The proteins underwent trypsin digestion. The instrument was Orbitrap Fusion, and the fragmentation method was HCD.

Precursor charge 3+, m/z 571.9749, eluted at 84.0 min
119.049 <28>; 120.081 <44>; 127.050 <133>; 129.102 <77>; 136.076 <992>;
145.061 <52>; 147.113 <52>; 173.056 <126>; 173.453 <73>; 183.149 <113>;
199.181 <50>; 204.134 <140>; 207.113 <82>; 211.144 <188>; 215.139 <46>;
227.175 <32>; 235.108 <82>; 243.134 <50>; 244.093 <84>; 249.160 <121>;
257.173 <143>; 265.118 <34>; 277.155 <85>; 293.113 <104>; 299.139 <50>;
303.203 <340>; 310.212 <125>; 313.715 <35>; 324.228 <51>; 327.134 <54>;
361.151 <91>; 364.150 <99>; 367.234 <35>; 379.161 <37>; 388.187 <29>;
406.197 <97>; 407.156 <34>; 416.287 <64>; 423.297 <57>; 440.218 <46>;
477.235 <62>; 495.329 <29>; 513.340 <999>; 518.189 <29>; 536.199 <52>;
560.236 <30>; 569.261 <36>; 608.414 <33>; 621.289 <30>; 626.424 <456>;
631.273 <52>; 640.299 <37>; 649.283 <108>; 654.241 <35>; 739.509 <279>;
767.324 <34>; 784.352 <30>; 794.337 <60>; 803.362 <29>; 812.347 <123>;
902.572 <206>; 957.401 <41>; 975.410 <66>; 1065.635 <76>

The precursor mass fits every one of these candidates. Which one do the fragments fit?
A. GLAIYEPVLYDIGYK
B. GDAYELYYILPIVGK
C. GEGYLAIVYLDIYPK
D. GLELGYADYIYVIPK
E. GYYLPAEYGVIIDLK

GDAYELYYILPIVGK, labeled B. Count of matched b and y ions: 1 for A, 18 for B, 3 for C, 1 for D and 1 for E.

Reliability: 99%
Assigned peaks:
129.102  y1-H2O
136.076  imm Y
145.061  a2
147.113  y1
173.056  b2
183.149  internal LP-CO
199.181  internal IL-CO
204.134  y2
207.113  internal AY-CO
211.144  internal LP
215.139  internal EL-CO
227.175  internal IL
235.108  internal AY
243.134  internal EL
244.093  b3
249.160  internal LY-CO
257.173  y5^2
265.118  internal YE-CO
277.155  internal LY
293.113  internal YE
299.139  internal YY-CO
303.203  y3
310.212  internal PIV
313.715  y6^2
324.228  internal ILP
327.134  internal YY
364.150  internal AYE
367.234  internal PIVG
379.161  a4
388.187  internal YEL-H2O
406.197  internal YEL
407.156  b4
416.287  y4
423.297  internal LPIV
440.218  internal LYY
477.235  internal AYEL
513.340  y5
518.189  b5-H2O
536.199  b5
569.261  internal YELY
621.289  a6
626.424  y6
631.273  b6-H2O
649.283  b6
739.509  y7
784.352  a7
794.337  b7-H2O
812.347  b7
902.572  y8
957.401  b8-H2O
975.410  b8
1065.635  y9